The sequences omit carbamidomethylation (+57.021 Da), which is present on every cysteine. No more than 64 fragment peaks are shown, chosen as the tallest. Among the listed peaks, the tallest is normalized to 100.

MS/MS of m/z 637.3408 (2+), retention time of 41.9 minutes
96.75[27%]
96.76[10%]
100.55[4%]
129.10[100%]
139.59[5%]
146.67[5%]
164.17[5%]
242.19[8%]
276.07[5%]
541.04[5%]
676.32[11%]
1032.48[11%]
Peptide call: LKNEITEQGNK
P(correct): 0.60
Assignments:
* 129.10 = y1-H2O
* 242.19 = b2
* 676.32 = y6
* 1032.48 = y9

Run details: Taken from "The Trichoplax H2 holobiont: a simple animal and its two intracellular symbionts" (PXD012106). The specimen is from Trichoplax sp. H2. Digestion enzyme: trypsin. How were the spectra acquired? On Q Exactive, using HCD.